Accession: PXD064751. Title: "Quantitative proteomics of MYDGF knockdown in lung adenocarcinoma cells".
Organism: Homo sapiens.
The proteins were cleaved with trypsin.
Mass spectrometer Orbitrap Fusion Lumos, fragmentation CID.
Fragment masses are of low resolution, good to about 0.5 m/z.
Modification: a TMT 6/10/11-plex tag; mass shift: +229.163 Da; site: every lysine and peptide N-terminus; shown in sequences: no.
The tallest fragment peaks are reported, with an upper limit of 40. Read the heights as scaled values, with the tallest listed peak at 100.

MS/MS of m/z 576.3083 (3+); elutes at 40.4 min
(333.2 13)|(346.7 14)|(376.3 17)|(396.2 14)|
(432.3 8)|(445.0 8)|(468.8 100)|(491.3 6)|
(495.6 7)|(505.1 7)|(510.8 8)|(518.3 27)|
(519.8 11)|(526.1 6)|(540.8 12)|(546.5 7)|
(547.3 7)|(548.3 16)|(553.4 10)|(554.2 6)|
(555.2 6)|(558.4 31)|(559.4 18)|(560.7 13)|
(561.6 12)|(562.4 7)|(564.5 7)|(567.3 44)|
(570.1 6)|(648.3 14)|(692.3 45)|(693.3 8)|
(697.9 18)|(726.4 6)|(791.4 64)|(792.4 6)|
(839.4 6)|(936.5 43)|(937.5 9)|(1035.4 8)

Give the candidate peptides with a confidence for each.
EEGM[+15.9949]VPFIFVGTR [0.99]

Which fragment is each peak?
468.8 = y8^2 | 791.4 = b5 | 692.3 = b4 or y6 | 936.5 = y8 | 518.3 = y9^2 or b7^2 | 697.9 = b10^2 | 346.7 = y6^2 | 648.3 = b9^2 | 396.2 = b5^2 | 333.2 = y3 | 937.5 = y8 M+1 | 1035.4 = b7 | 445.0 = b6^2 | 432.3 = y4 | 726.4 = b11^2 | 839.4 = y7 | 792.4 = b5 M+1

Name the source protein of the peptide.
RNA-binding protein FXR2 (FXR2, P51116), residues 339 to 351.

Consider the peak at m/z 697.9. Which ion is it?
The peak at m/z 697.9 comes from b10^2, that is, the first 10 residues (EEGMVPFIFV), charge 2+.